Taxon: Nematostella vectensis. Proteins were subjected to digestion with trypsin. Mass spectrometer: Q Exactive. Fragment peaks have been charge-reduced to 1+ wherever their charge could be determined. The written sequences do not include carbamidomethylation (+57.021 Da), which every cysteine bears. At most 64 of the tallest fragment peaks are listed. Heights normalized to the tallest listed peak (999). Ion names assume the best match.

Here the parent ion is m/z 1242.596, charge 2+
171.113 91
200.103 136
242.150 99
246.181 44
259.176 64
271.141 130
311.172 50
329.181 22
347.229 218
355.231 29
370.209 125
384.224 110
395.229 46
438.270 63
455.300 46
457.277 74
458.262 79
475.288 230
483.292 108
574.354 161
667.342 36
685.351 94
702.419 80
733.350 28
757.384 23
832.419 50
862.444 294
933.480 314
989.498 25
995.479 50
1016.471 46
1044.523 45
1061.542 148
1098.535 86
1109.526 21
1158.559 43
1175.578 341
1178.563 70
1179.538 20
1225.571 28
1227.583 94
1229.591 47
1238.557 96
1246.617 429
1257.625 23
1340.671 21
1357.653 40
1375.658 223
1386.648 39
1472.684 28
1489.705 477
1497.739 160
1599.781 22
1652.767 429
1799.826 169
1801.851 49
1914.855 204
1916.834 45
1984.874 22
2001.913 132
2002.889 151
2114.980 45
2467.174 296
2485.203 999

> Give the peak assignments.
246.18 = y_2, 347.23 = y_3, 475.29 = y_4, 574.35 = y_5, 702.42 = y_6, 862.44 = y_7, 933.48 = y_8, 1061.54 = y_9, 1175.58 = y_10, 1246.62 = y_11, 1375.66 = y_12, 1489.71 = y_13, 1652.77 = y_14, 1799.83 = y_15, 1914.86 = y_16, 2001.91 = y_17, 2114.98 = y_18, 171.11 = b_2, 242.15 = b_3, 370.21 = b_4, 483.29 = b_5, 685.35 = b_7, 832.42 = b_8, 995.48 = b_9, 1109.53 = b_10, 1238.56 = b_11, 457.28 = y_4-18, 458.26 = y_4-17, 1044.52 = y_9-17, 1158.56 = y_10-17, 1229.59 = y_11-17, 1357.65 = y_12-18, 1472.68 = y_13-17, 1984.87 = y_17-17, 667.34 = b_7-18, 455.30 = a_5, 200.10 = AQ internal, 271.14 = AAQ internal, 311.17 = QLS-18 internal, 329.18 = QLS internal, 384.22 = AAQL internal

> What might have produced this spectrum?
* VAAQLSDFYNEANQACQVQTVK (99%)